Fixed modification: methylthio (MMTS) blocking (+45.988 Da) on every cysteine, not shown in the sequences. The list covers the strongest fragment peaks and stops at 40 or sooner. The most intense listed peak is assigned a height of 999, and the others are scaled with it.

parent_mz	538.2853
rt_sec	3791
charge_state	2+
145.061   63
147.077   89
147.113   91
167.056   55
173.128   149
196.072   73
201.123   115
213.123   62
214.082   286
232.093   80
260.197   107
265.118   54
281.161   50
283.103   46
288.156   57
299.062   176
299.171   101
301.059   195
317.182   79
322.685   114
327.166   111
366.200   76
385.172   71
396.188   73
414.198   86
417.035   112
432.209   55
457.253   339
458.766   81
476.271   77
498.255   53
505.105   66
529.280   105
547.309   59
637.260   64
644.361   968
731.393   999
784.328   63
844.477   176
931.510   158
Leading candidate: GSSLSPASELK 99%
Mods: none
Formula: C45H78N12O18
Monoisotopic mass: 1074.5557 Da
Matched intensity: 75%
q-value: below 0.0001
Order not shown by the fragments: G1-S2, S8-E9
Fragment annotation: {"731.393": "y7", "644.361": "y6", "457.253": "y9-H2O++", "214.082": "b3-H2O", "844.477": "y8", "931.510": "y9", "173.128": "internal SL-CO", "201.123": "internal SL", "322.685": "y6++", "327.166": "b4-H2O", "260.197": "y2", "529.280": "p-H2O++", "147.113": "y1", "414.198": "b5-H2O", "232.093": "b3", "476.271": "y4", "366.200": "y7++", "385.172": "internal PASE", "145.061": "b2", "547.309": "y5", "288.156": "internal SSL", "432.209": "b5", "498.255": "internal PASEL"}

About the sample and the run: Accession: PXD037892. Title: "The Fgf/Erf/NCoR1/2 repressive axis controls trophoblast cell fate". Sample species: Mus musculus. Experimental condition: strain: TSGFP trophoblast stem cell line; material: trophoblast stem cells; genotype: Tbl1x-3xFlag overexpression; treatment: PD0325901; dose: 3 µM; extract: anti-FLAG co-immunoprecipitation of nuclear extract, on-bead digest; method: Orbitrap Fusion Lumos. Digest: trypsin. Dissociation method: HCD.